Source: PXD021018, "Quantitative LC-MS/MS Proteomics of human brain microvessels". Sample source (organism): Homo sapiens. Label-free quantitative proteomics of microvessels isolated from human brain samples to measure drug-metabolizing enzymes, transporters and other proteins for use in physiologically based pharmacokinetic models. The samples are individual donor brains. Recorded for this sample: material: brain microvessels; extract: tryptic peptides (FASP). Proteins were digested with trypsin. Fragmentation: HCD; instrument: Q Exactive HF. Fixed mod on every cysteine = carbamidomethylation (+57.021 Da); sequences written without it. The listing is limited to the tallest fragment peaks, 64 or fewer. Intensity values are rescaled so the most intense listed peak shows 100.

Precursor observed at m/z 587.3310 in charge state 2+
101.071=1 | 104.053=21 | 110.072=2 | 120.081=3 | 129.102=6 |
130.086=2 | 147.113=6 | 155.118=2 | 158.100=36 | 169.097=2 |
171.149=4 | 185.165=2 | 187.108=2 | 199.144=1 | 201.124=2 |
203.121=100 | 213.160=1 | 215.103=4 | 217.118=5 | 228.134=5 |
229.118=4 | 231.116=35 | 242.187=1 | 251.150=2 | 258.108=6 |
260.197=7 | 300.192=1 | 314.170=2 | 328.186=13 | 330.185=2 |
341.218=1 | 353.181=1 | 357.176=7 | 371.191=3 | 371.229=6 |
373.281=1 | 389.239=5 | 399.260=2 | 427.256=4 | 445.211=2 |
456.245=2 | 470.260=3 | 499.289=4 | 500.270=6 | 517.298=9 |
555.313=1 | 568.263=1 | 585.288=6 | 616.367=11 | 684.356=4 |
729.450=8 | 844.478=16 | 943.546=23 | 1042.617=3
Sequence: MVVDIVQELK
P(correct): 99%
Elemental formula: C52H92N12O16S | Theoretical neutral mass: 1172.6475 Da | Precursor mass error: -0.0 ppm | Bond coverage: 9 of 9 | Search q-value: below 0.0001 | Protein match: Pyridoxal kinase (PDXK, O00764) | Measured neutral mass: 1172.647 Da | Termini: one end was not made by the enzyme | Order taken from the database: none
Peak labels:
101.071=1 immonium Q | 104.053=21 immonium M | 110.072=2 ? | 120.081=3 ? | 129.102=6 y1-H2O |
130.086=2 y1-NH3 | 147.113=6 y1 | 155.118=2 ? | 158.100=36 ? | 169.097=2 ? |
171.149=4 VV-CO internal | 185.165=2 IV-CO internal | 187.108=2 VD-CO internal | 199.144=1 VV internal | 201.124=2 DI-CO internal |
203.121=100 a2 | 213.160=1 IV internal | 215.103=4 VD internal | 217.118=5 ? | 228.134=5 VQ internal |
229.118=4 DI internal | 231.116=35 b2 | 242.187=1 y2-H2O | 251.150=2 ? | 258.108=6 QE internal |
260.197=7 y2 | 300.192=1 ? | 314.170=2 VVD internal | 328.186=13 VDI internal | 330.185=2 b3 |
341.218=1 IVQ internal | 353.181=1 QEL-H2O internal | 357.176=7 VQE internal | 371.191=3 QEL internal | 371.229=6 y3-H2O |
373.281=1 ? | 389.239=5 y3 | 399.260=2 ? | 427.256=4 VVDI internal | 445.211=2 b4 |
456.245=2 DIVQ internal | 470.260=3 IVQE internal | 499.289=4 y4-H2O | 500.270=6 y4-NH3 | 517.298=9 y4 |
555.313=1 ? | 568.263=1 ? | 585.288=6 ? | 616.367=11 y5 | 684.356=4 ? |
729.450=8 y6 | 844.478=16 y7 | 943.546=23 y8 | 1042.617=3 y9